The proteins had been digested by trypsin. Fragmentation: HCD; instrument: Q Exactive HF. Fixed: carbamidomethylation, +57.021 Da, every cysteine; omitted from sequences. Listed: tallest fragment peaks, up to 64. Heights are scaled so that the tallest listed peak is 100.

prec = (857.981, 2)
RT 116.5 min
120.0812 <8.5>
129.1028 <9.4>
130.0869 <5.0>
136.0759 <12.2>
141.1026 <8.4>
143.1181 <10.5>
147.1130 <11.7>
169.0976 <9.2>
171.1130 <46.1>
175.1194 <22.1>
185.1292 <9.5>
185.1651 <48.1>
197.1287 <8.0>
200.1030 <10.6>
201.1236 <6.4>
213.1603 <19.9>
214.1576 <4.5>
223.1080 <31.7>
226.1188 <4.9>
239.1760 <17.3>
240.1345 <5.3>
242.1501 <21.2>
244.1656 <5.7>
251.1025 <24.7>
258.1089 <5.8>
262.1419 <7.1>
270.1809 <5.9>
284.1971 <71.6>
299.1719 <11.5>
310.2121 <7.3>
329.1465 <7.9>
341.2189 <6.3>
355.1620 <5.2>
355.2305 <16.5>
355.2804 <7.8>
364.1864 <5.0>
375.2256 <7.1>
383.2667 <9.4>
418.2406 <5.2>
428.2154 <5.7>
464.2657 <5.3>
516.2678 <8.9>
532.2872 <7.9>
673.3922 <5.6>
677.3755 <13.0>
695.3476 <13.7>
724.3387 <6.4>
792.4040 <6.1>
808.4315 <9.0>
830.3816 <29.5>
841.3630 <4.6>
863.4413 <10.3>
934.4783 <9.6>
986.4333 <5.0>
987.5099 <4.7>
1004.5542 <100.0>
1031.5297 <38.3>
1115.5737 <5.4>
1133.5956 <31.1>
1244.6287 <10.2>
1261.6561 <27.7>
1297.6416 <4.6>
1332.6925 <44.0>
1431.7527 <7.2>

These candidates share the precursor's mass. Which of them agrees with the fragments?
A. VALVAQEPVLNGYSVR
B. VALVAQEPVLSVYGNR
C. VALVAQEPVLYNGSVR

C (VALVAQEPVLYNGSVR). The counts of b and y ions that match are 11 for A, 11 for B and 13 for C.

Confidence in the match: confident
Peak annotations:
y1+ +R	175.1194
y4+ +GSV	418.2406
y5+ +N	532.2872
y6+ +Y	695.3476
y7+ +L	808.4315
y9+ +PV	1004.5542
y10+ +E	1133.5956
y11+ +Q	1261.6561
y12+ +A	1332.6925
y13+ +V	1431.7527
b2+ +VA	171.1130
b3+ +L	284.1971
b4+ +V	383.2667
y11-NH3+	1244.6287
a2+	143.1181
int AL	185.1292
int PV	197.1287
int AQ	200.1030
int QE	258.1089
int VAQ	299.1719
int PVL	310.2121
int AQE	329.1465
int QEP	355.1620
int VAQE	428.2154
immonium Y	136.0759
Another precursor seems to contribute: VISGSQQHVNFVAATPAADNVAAFR (3+, m/z 857.45): b2+ 213.1603, y4+ 464.2657, y6+ 677.3755, y7+ 792.4040, y8+ 863.4413, y9+ 934.4783, y10+ 1031.5297